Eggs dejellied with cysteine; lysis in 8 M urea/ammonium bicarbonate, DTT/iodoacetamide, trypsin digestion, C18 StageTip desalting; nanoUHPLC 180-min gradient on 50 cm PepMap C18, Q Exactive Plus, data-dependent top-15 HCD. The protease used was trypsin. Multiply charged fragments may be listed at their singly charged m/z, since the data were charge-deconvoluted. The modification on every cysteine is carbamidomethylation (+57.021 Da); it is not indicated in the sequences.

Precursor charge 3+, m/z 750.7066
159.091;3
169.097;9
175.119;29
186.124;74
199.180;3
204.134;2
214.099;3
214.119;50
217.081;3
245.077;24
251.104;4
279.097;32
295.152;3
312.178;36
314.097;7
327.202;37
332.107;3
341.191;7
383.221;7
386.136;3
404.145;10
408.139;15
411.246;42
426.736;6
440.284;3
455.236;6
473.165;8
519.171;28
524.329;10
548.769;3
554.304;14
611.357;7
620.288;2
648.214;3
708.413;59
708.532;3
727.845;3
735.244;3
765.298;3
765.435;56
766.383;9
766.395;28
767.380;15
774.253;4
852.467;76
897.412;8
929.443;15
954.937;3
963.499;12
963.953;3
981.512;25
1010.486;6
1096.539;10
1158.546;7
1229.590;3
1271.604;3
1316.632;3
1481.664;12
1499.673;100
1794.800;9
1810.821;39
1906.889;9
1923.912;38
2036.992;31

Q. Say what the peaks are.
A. 186.124: a2, 214.119: b2, 1810.821: y16, 1923.912: y17, 327.202: b3, 2036.992: y18, 929.443: y8, 554.304: y5, 1906.889: y17-NH3, 766.383: y7, 897.412: y16-NH3++, 341.191: y3, 1158.546: y10, 455.236: y4, 1010.486: y18-NH3++, 1229.590: y11, 1316.632: y12, 159.091: imm W, 440.284: b4, 204.134: y2

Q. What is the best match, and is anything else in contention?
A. NVIIWGNHSATQYPDVNHGK (secure)

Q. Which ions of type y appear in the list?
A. y2, y3, y4, y5, y7, y8, y10, y11, y12, y16, y17 and y18.

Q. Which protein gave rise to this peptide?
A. Malate dehydrogenase, cytoplasmic (NEMVEDRAFT_v1g185681, A7S4V3), residues 180 to 199.

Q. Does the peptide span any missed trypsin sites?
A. None.